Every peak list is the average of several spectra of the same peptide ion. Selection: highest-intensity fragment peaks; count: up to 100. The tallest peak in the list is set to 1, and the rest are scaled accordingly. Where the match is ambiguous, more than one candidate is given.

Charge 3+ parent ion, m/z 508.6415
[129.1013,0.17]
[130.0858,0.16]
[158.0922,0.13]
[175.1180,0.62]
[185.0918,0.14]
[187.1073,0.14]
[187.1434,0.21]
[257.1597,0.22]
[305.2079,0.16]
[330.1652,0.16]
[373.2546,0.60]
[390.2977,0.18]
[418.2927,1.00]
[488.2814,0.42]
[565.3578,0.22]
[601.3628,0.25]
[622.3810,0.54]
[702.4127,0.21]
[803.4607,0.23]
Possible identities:
  (+304.21)-LFGVTTLDVVR [firm]
Cleavages seen: 9 of 10
Annotation: y1-NH3 at 158.0922, y1 at 175.1180, y2-NH3 at 257.1597, tag ion at 305.2079, TLD internal at 330.1652, y3 at 373.2546, a1 at 390.2977, b1 at 418.2927, y4 at 488.2814, b2 at 565.3578, y5 at 601.3628, b3 at 622.3810, y6 at 702.4127, y7 at 803.4607

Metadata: Biological source: Arabidopsis thaliana. Spectra were acquired by HCD fragmentation.